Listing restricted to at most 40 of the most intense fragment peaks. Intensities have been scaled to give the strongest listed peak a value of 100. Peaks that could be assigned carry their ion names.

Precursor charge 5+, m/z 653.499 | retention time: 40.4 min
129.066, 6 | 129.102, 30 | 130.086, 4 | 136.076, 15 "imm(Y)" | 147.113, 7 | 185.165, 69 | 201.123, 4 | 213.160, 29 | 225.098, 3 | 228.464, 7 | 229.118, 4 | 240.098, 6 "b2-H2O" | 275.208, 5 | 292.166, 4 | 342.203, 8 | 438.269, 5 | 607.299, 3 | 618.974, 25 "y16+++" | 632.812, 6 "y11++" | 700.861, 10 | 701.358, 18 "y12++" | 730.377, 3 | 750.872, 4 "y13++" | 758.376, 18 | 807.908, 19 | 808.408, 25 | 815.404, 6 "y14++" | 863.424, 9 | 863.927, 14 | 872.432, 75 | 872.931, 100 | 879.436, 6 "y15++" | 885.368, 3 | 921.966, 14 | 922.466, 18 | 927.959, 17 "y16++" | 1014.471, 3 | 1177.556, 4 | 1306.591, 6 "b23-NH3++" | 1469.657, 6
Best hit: EQSSYHGNQQSYPQEVHGSSRLEEFSPR
Confidence in the match: possible, 60%
Other contenders: another sequence or form [possible, 40%]
Precursor neutral mass: 3262.459 Da

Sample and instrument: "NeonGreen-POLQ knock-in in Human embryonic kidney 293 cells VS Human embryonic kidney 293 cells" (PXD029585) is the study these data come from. The sample was obtained from Homo sapiens. Sample details: strain: HEK-293T; material: nuclear extract; extract: mNeonGreen-Trap immunoprecipitation. The sample was digested using trypsin. Recorded with HCD fragmentation (instrument: Orbitrap Exploris 480).